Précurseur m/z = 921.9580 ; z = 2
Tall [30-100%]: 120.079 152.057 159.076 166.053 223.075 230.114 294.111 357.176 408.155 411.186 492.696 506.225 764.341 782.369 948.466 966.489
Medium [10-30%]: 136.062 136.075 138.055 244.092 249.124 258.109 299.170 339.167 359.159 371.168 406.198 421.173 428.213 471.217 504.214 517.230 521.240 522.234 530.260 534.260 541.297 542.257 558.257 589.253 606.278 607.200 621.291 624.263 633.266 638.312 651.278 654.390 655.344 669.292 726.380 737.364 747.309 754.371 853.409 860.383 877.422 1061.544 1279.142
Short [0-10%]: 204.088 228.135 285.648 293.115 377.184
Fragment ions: y_1+ (166.053); y_2+ (223.075); y_3+ (294.111); y_4+ (408.155); y_5+ (521.240); y_8+ (877.422); y_10+ (1061.544); b_2+ (249.124); b_3+ (377.184); b_4+ (506.225); b_5+ (669.292); b_6+ (782.369); b_8+ (966.489); y_2-CH4SO+ (159.076); y_3-CH4SO+ (230.114); y_5-NH3+ (504.214); y_6-NH3+ (633.266); y_7-NH3+ (747.309); y_8-NH3+ (860.383); b_5-H2O+ (651.278); b_8-H2O+ (948.466); int(LN) (228.135); int(NE) (244.092); int(QE) (258.109); int(EY) (293.115); int(ALN) (299.170); int(LNE-H2O) (339.167); int(LNE) (357.176); int(TQE) (359.159); int(EYI) (406.198); int(QEY) (421.173); int(ALNE) (428.213); int(NELN) (471.217); int(QEYI) (534.260); imm(F) (120.079); imm(Y) (136.075)
Ranked matches:
* FTQEYILALNELNAGM[+15.9949], firm
Mods: oxidation on M16
Chemical formula: C82H127N19O27S
Theoretical neutral mass: 1841.8870 Da
Intensity explained: 64%
Backbone bonds with an ion: 11 of 15
Organism: Homo sapiens
Measured neutral mass: 1841.901 Da
Order not fixed by the main ion series: F1-T2, L7-A8, L9-E11

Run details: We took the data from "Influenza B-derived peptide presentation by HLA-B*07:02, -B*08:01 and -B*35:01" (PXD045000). Organism(s): Homo sapiens. The sample: strain: C1R.B*35:01; material: B-lymphoblastoid cells; genotype: transfected with HLA-B*35:01; treatment: uninfected; extract: HLA class I peptides immunopurified with W6/32 antibody; fraction: pool 2. Undigested sample; no protease applied. Run on Q Exactive.